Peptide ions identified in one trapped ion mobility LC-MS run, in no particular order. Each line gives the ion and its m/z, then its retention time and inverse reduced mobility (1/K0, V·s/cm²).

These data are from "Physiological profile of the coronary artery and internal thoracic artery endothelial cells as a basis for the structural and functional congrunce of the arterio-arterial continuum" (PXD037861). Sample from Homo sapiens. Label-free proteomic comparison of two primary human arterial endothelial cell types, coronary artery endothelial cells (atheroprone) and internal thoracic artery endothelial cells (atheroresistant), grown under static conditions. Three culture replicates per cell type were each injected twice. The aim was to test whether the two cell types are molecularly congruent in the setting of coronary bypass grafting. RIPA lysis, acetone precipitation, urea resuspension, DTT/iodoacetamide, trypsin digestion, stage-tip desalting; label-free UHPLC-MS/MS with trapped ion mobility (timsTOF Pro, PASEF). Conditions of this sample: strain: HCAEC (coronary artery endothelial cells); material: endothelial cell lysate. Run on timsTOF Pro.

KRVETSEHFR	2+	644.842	6.5	0.953
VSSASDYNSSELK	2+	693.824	11.2	0.985
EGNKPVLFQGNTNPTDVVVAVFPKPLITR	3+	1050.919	38.4	1.211
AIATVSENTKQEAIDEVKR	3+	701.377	15.9	1.008
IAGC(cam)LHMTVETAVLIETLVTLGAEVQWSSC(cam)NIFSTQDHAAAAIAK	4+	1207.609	47.4	1.140
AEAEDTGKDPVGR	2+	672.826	7.5	0.976
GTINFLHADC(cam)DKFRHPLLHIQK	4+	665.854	23.6	0.950
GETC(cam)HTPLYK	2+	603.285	18.8	0.929
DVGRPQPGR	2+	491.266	6.9	0.859
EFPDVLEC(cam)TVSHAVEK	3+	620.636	30.6	0.949
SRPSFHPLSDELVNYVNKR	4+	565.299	25.6	0.906
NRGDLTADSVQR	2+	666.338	9.0	0.981
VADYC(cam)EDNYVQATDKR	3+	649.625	14.2	0.929
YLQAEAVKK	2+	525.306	8.6	0.903
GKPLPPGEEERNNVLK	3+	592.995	11.2	0.867
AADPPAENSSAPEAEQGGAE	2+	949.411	11.0	1.139
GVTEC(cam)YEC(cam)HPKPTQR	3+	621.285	9.0	0.898
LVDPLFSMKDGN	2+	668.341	28.9	0.976
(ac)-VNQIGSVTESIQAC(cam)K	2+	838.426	30.1	1.163
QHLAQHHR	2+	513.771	7.3	0.881
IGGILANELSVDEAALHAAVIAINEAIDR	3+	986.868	47.4	1.084
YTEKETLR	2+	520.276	7.7	0.884
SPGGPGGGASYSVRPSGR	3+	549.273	10.5	0.863
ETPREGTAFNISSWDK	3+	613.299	24.3	0.925
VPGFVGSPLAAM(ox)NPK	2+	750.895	30.1	1.045
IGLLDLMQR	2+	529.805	35.1	0.894
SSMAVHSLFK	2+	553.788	17.2	0.925
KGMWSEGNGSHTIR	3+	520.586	10.5	0.876
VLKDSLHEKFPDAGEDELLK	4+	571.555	22.2	0.938
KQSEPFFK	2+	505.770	12.1	0.863
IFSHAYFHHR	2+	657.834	10.1	1.007
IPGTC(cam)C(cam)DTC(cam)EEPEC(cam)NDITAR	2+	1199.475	16.8	1.247
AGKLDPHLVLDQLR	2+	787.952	26.6	1.088
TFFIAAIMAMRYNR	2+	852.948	35.2	1.093
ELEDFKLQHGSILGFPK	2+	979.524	29.5	1.207
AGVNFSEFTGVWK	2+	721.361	34.8	1.008
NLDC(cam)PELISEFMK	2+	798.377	36.7	1.061
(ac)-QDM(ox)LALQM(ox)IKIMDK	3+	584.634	34.3	0.869
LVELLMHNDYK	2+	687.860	22.8	1.031
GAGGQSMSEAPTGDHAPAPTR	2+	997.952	10.7	1.160
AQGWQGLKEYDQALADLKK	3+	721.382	29.2	0.997
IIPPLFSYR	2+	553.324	31.9	0.905
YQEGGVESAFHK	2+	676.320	12.9	0.999
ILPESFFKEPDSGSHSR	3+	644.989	22.7	0.935
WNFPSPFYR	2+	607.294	33.7	0.911
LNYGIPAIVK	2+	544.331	27.1	0.908
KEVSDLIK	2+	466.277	12.5	0.884
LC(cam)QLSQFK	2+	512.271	16.5	0.855
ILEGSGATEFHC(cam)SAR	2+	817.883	14.0	1.140
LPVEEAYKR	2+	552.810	11.6	0.925
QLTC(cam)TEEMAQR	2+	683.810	11.7	0.999
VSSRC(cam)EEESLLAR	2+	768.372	19.8	1.063
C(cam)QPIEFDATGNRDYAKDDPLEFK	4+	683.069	26.9	0.970
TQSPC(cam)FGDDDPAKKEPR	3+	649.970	10.9	0.860
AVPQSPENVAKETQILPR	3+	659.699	26.2	0.921